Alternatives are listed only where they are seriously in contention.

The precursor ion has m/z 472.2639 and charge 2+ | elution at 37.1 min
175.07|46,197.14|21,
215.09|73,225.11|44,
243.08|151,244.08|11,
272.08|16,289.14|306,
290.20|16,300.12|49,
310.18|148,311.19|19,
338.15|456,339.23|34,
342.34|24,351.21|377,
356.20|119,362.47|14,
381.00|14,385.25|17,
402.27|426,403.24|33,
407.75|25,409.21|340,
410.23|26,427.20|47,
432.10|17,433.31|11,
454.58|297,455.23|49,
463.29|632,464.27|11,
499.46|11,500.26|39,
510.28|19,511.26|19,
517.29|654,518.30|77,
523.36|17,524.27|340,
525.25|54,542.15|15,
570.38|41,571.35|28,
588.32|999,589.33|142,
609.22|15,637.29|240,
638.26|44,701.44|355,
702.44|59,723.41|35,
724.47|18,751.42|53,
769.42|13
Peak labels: {"y1": 175.07, "y2": 289.14, "y3": 402.27, "y4": 517.29, "y5": 588.32, "y6": 701.44, "y6 2+": 351.21, "y7 2+": 407.75, "b2": 243.08, "b3": 356.20, "b4": 427.20, "b7": 769.42, "y4-NH3": 500.26, "y5-H2O": 570.38, "b2-H2O": 225.11, "b3-H2O": 338.15, "b4-H2O": 409.21, "b5-H2O": 524.27, "b6-H2O": 637.29, "b7-H2O": 751.42, "a2": 215.09, "prec-H2O 2+": 463.29, "y3 13C": 403.24, "y4 13C": 518.30, "y5 13C": 589.33, "b6-H2O 13C": 638.26, "y6 13C": 702.44}
Plausible peptides:
#1 ELIADLNR (prob. 0.99)
PTMs: none
Monoisotopic mass: 942.5134 Da
Backbone bonds with an ion: 7 of 7
Measured neutral mass: 942.513 Da
Order taken from the database: none

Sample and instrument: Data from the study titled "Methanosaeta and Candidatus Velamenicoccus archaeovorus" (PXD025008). Sample details: run type: fraction series; organism: Methanosaeta and Candidatus Velamenicoccus archaeovorus (enrichment culture); material: cells; medium: methanogenic medium with limonene as carbon source; fraction: gel slice 10. Peptides were generated by digestion with trypsin. Acquisition: CID on LTQ Orbitrap Velos. MS2 resolution: low (0.5 m/z tolerance).